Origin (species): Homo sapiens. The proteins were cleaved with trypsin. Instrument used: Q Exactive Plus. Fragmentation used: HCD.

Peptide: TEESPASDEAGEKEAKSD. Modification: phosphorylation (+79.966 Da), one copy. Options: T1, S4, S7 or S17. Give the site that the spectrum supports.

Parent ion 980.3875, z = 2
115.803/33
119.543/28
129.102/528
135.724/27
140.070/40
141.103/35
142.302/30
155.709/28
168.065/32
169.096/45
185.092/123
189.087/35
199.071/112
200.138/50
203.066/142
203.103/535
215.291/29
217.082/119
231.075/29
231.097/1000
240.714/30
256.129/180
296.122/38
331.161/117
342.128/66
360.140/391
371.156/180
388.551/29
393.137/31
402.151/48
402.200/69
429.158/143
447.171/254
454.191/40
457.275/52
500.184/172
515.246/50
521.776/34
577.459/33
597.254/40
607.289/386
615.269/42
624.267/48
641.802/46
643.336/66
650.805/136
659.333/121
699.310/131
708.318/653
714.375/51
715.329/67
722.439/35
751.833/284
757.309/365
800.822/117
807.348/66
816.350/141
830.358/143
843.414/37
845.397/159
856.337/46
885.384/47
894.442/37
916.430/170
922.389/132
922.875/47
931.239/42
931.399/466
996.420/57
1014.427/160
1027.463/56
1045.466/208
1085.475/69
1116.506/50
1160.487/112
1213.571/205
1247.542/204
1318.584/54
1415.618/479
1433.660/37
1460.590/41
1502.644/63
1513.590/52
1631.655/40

The modification lies on S17, hence TEESPASDEAGEKEAKS[Phospho]D. The signal assigned to y4 at 500.184, b16++ at 830.358 and y9 at 1014.427 is compatible with S17 and not with S7. S17 fits b4 at 447.171, y4 at 500.184 and y9 at 1014.427; the alternative, S4, fails to. The ions b2 at 231.097, b3 at 360.140 and b4 at 447.171 fit S17 and not T1.

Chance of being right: 99%
Fragment assignments:
500.184 y4
757.309 y6
1014.427 y9
1513.590 y14
800.822 y15++
231.097 b2
360.140 b3
447.171 b4
615.269 b6
1460.590 b14
830.358 b16++
203.066 y2-H3PO4
331.161 y3-H3PO4
402.200 y4-H3PO4
659.333 y6-H3PO4
845.397 y8-H3PO4
916.430 y9-H3PO4
996.420 y9-H2O
1045.466 y10-H3PO4
1160.487 y11-H3PO4
1247.542 y12-H3PO4
624.267 y12-H3PO4++
1318.584 y13-H3PO4
1415.618 y14-H3PO4
708.318 y14-H3PO4++
1502.644 y15-H3PO4
751.833 y15-H3PO4++
816.350 y16-H3PO4++
856.337 y16-H2O++
342.128 b3-H2O
429.158 b4-H2O
597.254 b6-H2O
203.103 a2
931.399 parent-H3PO4++
141.103 int. PA-CO
169.096 int. PA
185.092 int. SP
189.087 int. ES-CO
199.071 int. ES-H2O
200.138 int. AK
217.082 int. ES
256.129 int. SPA
371.156 int. PASD
457.275 int. KEAK